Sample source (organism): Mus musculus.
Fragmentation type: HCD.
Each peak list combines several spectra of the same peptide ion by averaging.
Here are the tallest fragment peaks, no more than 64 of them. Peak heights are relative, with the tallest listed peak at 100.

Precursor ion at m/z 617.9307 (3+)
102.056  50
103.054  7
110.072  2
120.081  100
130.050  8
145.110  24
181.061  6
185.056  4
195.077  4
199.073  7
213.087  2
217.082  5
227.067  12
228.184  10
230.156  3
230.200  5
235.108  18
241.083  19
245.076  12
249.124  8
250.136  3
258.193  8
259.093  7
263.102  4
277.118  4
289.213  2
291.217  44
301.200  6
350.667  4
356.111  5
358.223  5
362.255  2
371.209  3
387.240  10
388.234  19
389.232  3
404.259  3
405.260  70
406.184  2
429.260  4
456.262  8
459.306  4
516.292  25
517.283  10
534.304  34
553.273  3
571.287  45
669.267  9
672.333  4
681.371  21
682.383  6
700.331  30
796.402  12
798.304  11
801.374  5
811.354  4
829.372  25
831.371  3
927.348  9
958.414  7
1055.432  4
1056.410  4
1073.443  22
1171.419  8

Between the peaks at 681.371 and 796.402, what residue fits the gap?
The residue mass of aspartate (D) is 115.027, which matches the gap of 115.031.

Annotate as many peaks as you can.
y1+ 291.217, y2+ 405.260, y3+ 534.304, y4+ 681.371, y5+ 796.402, b1+ 258.193, b2+ 387.240, b4+ 669.267, b5+ 798.304, b6+ 927.348, b7+ 1056.410, b8+ 1171.419, y2-NH3+ 388.234, y3-H2O+ 516.292, y3-NH3+ 517.283, b3-H3PO4+ 456.262, b4-H3PO4+ 571.287, b5-H3PO4+ 700.331, b6-H3PO4+ 829.372, b7-H3PO4+ 958.414, b8-H3PO4+ 1073.443, a1+ 230.200, int(DE-CO) 217.082, int(DE-H2O) 227.067, int(DF-CO) 235.108, int(EE-H2O) 241.083, int(DE) 245.076, int(FE-CO) 249.124, int(EE) 259.093, int(DF) 263.102, int(FE) 277.118, E immonium 102.056, F immonium 120.081, tag ion 145.110, y2-NH3+ isotope 389.232, y4+ isotope 682.383

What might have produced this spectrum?
1. (+144.10)-IES(+79.97)DEEEDFENK(+144.10) | almost certain